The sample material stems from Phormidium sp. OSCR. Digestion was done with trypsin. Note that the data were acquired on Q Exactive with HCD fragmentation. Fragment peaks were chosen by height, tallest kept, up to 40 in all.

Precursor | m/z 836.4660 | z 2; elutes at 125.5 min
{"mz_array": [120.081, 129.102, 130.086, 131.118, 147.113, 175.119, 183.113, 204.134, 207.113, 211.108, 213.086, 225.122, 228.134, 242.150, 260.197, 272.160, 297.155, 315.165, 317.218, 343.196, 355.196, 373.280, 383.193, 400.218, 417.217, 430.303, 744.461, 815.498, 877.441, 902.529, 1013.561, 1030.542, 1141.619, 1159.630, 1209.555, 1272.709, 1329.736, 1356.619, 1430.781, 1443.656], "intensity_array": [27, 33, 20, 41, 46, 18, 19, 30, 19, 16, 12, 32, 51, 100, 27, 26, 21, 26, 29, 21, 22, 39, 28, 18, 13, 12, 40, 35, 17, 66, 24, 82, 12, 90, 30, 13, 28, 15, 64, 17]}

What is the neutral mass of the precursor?
Result 1670.917 Da; calc: (m/z − 1.00728) × 2.

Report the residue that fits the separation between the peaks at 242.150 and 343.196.
The residue matching the gap of 101.046 is threonine (T), residue mass 101.048.

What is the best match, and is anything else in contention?
1. LQTGIEQSAGNSILIK 0.99

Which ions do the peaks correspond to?
b2 = 242.150, y11 = 1159.630, y9 = 902.529, y14 = 1430.781, y1 = 147.113, y7 = 744.461, y3 = 373.280, y8 = 815.498, y1-H2O = 129.102, b2-NH3 = 225.122, b4-NH3 = 383.193, y13 = 1329.736, y2 = 260.197, internal TGI = 272.160, y10-NH3 = 1013.561, b3 = 343.196, y1-NH3 = 130.086, b4 = 400.218, y12 = 1272.709, y11-H2O = 1141.619
Likely also present: LNSFSDETGC[Carbamidomethyl]EILGK [z=2] - y2 = 204.134, b2 = 228.134, b3 = 315.165, y3 = 317.218, y4 = 430.303, y8 = 877.441